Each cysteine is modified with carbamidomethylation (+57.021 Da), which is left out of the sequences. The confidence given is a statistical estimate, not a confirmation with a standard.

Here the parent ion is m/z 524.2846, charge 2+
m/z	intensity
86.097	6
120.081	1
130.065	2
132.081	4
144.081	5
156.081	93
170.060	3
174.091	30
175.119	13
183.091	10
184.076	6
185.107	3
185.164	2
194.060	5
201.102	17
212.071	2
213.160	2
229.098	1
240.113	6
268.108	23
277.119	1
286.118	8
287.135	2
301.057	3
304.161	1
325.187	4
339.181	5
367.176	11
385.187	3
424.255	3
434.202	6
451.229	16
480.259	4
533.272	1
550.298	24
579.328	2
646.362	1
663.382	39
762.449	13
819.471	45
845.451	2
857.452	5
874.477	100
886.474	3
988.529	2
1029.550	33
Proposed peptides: {"(+42.01)-WGVLVFER": "80%"}
Fragment assignments: imm(L/I) at 86.097, imm(F) at 120.081, y(1) at 175.119, internal VL-CO at 185.164, a(1) at 201.102, internal VL at 213.160, b(1) at 229.098, b(2)-H2O at 268.108, internal FE at 277.119, b(2) at 286.118, y(2)-NH3 at 287.135, y(2) at 304.161, b(3)-H2O at 367.176, b(3) at 385.187, y(3)-NH3 at 434.202, y(3) at 451.229, b(4)-H2O at 480.259, y(4)-NH3 at 533.272, y(4) at 550.298, b(5)-H2O at 579.328, y(5) at 663.382, y(6) at 762.449, y(7) at 819.471

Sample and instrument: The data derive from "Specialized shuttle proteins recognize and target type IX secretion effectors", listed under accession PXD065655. Sample: Flavobacterium johnsoniae. Sample details: strain: CJ1827 (streptomycin-resistant derivative of ATCC 17061); material: cell lysate; medium: Casitone Yeast Extract (CYE); extract: anti-GFP co-immunoprecipitation after DSSO cross-linking. Enzyme: trypsin. Note that the instrument was Q Exactive Plus. Note that fragments of known charge are reported as if singly charged.